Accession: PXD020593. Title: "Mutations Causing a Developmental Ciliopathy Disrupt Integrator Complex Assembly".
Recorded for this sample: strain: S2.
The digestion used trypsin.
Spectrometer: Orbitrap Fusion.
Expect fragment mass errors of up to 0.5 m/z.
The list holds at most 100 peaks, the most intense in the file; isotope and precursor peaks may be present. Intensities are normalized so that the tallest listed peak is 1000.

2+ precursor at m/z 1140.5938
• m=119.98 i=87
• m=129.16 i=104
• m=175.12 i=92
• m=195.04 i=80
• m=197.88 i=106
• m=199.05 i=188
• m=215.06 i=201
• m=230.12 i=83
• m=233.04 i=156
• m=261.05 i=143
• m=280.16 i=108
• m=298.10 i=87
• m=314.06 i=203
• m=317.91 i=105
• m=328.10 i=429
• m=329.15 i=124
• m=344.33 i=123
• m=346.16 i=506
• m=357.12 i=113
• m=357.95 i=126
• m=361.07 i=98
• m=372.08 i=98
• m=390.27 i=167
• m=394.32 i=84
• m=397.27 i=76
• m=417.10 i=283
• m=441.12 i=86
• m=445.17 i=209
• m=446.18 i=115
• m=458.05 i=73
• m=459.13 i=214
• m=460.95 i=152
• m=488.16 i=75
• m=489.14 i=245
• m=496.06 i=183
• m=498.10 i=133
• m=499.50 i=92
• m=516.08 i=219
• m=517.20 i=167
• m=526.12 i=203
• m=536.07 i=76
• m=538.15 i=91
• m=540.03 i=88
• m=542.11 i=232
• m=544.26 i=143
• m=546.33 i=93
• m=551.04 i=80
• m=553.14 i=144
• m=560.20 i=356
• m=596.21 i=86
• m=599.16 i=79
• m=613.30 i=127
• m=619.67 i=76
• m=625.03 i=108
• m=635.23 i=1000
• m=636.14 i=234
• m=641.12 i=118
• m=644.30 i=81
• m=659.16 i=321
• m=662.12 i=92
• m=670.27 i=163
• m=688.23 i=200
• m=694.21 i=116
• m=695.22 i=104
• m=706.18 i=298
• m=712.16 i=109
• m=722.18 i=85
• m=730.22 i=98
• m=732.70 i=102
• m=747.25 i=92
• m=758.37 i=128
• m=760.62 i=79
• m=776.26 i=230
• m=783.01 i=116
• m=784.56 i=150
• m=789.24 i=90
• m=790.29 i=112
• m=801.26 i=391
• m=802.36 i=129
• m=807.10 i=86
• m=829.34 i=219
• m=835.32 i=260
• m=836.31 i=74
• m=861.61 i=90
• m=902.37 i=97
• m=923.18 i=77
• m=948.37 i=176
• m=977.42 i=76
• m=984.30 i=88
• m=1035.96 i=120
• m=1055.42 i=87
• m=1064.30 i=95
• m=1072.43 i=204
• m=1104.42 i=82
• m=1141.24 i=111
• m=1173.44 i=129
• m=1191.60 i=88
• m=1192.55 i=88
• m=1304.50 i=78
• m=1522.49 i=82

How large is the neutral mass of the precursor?
Using (m/z − 1.00728) × 2, the mass is 2279.173 Da.

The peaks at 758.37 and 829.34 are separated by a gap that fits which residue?
A residue mass of 71.04, that of alanine (A), matches the observed gap of 70.97.

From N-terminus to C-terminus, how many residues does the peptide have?
Residues: 20.

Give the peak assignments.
[(538.15, "y4"), (635.23, "y5"), (706.18, "y6"), (835.32, "y7"), (948.37, "y8"), (1191.60, "y10"), (596.21, "y10++"), (215.06, "b2"), (314.06, "b3"), (659.16, "b6"), (758.37, "b7"), (829.34, "b8"), (357.12, "y3-H2O"), (688.23, "y6-H2O"), (1173.44, "y10-H2O"), (730.22, "a7"), (801.26, "a8"), (119.98, "immonium F"), (636.14, "y5 isotope"), (836.31, "y7 isotope")]

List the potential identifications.
VDVPTFVAFLQDLEAPYEVK (0.99)

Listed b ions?
b2, b3, b6, b7 and b8.